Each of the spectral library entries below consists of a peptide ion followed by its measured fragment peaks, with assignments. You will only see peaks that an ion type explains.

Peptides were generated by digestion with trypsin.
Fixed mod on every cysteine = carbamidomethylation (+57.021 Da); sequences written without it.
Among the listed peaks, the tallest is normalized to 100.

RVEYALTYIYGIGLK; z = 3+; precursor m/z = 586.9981
129.10 <19.7> = y1-H2O+
130.09 <8.2> = y1-NH3+
136.08 <100.0> = Y immonium
147.11 <21.6> = y1+
317.22 <19.6> = y3+
487.32 <22.8> = y5+
591.32 <9.3> = a5+
619.32 <47.6> = b5+
650.39 <47.6> = y6+
732.40 <24.7> = b6+
763.47 <24.0> = y7+
833.45 <14.5> = b7+
ID confidence: 0.99

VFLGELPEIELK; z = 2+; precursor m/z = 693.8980
102.05 <5.6> = E immonium
120.08 <100.0> = F immonium
129.10 <9.3> = y1-H2O+
130.09 <4.2> = y1-NH3+
147.11 <10.8> = y1+
171.11 <10.0> = internal-LG
187.07 <4.0> = internal-GE
199.11 <1.9> = internal-PE-CO
219.15 <91.3> = a2+
227.10 <11.7> = internal-PE
233.16 <12.4> = internal-FL-CO
243.13 <5.7> = internal-EL
247.14 <64.0> = b2+
260.20 <7.1> = y2+
261.16 <7.0> = internal-FL
300.15 <20.2> = internal-LGE
318.18 <2.2> = internal-FLG
340.19 <12.5> = internal-ELP
360.23 <2.4> = b3+
371.23 <6.9> = y3-H2O+
389.24 <9.8> = y3+
413.24 <4.4> = internal-LGEL
447.22 <2.0> = internal-FLGE
469.23 <15.9> = internal-ELPE
502.32 <6.7> = y4+
546.29 <2.2> = b5+
582.31 <9.6> = internal-PEIEL
728.42 <49.9> = y6+
841.50 <14.6> = y7+
970.54 <2.1> = y8+
1027.56 <34.3> = y9+
1140.65 <23.5> = y10+
ID confidence: 0.99